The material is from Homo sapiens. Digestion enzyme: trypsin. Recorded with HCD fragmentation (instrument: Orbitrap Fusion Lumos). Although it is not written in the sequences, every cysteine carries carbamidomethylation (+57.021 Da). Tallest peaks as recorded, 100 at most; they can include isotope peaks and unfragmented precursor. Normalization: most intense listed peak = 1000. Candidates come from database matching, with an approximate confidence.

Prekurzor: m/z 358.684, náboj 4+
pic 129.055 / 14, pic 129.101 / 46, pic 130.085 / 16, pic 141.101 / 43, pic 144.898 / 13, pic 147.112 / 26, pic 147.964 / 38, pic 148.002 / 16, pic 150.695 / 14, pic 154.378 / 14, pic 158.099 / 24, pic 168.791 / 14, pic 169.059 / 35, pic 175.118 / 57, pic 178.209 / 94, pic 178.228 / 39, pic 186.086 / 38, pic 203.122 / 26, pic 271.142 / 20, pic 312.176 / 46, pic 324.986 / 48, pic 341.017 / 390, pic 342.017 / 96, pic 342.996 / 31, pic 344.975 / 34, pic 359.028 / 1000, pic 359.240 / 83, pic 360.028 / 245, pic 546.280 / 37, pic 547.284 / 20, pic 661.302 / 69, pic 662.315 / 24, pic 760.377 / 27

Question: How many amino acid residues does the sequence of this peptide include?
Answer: It has 11 residues.

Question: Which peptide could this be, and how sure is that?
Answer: GQLK(gg)MVDSFHR
Confidence: high

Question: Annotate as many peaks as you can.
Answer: 169.059 -> b2-NH3; 175.118 -> y1; 186.086 -> b2; 312.176 -> y2; 546.280 -> y4; 547.284 -> y4 13C; 661.302 -> y5; 760.377 -> y6

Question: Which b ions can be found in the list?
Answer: b2.

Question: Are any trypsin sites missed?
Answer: The peptide contains none.

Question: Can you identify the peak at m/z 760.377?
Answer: You are looking at y6 at m/z 760.377, which corresponds to the last 6 residues (VDSFHR), charge 1+.